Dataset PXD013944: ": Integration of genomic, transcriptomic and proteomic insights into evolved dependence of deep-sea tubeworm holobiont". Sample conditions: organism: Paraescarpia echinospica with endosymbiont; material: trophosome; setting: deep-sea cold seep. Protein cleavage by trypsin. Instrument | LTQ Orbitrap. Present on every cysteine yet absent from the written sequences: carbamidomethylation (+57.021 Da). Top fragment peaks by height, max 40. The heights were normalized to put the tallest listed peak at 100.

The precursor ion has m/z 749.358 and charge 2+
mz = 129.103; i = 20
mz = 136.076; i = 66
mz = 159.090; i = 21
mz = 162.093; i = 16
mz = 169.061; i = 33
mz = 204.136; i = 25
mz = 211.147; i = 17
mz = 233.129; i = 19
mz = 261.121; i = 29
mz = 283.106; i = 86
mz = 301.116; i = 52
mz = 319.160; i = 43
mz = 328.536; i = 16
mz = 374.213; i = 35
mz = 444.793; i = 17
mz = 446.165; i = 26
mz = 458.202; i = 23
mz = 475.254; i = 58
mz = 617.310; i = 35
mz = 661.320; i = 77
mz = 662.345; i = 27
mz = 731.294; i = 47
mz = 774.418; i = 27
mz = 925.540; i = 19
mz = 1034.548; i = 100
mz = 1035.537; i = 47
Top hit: EGNYPYIWGVDGK - 99%
Mods: none | Calculated monoisotopic mass: 1496.6936 Da | Intensity explained: 63% | Observed mass: 1496.701 Da | Order not shown by the fragments: E1-N3, P5-Y6, I7-W8, G9-V10, G12-K13
Peak assignments:
1034.548,y9
283.106,b3-H2O
136.076,imm. Y
475.254,y5
301.116,b3
319.160,y3
617.310,PYIWG internal
169.061,b2-H2O
774.418,y7
446.165,b4-H2O
204.136,y2
458.202,WGVD internal
159.090,imm. W
129.103,y1-H2O